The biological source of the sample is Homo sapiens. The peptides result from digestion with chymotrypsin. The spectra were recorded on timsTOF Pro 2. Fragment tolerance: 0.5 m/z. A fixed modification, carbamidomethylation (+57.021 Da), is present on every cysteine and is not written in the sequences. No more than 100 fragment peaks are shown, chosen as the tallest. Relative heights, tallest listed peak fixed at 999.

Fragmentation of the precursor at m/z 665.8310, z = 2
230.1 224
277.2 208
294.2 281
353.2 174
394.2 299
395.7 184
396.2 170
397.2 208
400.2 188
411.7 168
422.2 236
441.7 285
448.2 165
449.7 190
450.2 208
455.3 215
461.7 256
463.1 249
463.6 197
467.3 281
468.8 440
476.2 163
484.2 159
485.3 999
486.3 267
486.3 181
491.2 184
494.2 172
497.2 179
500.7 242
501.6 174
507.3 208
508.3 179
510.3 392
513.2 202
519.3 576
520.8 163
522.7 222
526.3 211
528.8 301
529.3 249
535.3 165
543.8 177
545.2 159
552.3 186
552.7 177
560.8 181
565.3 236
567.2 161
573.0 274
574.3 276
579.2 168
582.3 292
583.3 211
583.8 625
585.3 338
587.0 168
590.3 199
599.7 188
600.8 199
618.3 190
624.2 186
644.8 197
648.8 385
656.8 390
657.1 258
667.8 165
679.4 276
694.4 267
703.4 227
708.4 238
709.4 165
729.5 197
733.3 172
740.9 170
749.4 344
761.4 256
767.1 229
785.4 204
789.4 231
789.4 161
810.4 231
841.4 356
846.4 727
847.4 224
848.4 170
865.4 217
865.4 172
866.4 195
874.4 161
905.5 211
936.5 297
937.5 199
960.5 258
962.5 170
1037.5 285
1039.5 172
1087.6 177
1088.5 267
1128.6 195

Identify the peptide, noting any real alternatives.
GGQKNPPWATQF, almost certain

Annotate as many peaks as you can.
y2 +QF (294.2), y6 (749.4), y7 +P (846.4), y8 +N (960.5), y9 +K (1088.5), b5 (485.3), b6 +P (582.3), b7 +P (679.4), b8 +W (865.4), b9 +A (936.5), b9(2+) (468.8), b10 +T (1037.5), b10(2+) (519.3), y2-NH3 (277.2), y4-H2O (448.2), b4-H2O (353.2), b5-H2O (467.3), b6-NH3 (565.3), parent-H2O(2+) (656.8), b5 iso1 (486.3), b9 iso1 (937.5)

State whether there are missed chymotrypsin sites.
1; cleavage was missed after W8.

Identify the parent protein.
Cell division cycle and apoptosis regulator protein 1 (CCAR1, Q8IX12), residues 5 to 16.

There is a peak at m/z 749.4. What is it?
At m/z 749.4 the ion is y6, which denotes the last 6 residues (PWATQF), charge 1+.

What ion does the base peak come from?
m/z 485.3: b5, the first 5 residues (GGQKN), charge 1+.